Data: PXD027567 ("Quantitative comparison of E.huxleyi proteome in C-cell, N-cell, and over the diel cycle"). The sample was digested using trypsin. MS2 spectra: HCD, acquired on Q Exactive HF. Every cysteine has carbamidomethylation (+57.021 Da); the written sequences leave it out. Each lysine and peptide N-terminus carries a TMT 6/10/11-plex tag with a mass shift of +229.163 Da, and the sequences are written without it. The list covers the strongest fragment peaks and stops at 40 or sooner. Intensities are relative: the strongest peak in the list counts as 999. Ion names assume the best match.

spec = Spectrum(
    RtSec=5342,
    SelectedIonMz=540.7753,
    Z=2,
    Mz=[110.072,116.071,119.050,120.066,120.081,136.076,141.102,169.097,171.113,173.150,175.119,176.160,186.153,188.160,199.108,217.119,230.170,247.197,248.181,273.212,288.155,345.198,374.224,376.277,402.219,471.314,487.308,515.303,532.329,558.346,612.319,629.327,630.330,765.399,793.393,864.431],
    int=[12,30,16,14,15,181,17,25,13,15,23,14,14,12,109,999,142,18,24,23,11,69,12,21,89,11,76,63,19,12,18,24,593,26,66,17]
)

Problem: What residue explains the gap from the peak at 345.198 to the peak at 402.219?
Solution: They sit 57.021 apart, and that matches glycine (G) (residue mass 57.021).

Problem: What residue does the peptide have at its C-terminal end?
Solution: Threonine, T.

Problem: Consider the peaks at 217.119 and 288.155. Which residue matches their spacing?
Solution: Measured gap 71.036 versus residue mass 71.037: a match to alanine (A).

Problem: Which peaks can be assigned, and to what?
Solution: 120.066 = y1, 217.119 = y2, 288.155 = y3, 345.198 = b1, 402.219 = b2, 515.303 = b3, 630.330 = b4, 793.393 = b5, 864.431 = b6, 199.108 = y2-18, 612.319 = b4-18, 374.224 = a2, 487.308 = a3, 765.399 = a5, 141.102 = int(AP-28), 169.097 = int(AP), 171.113 = int(GI), 136.076 = Y immonium, 230.170 = whole tag

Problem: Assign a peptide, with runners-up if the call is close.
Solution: DGIDYAPT, probability 0.99

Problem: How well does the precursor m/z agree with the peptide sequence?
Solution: Taking 540.7742 as the calculated m/z, the error equals +2.1 ppm.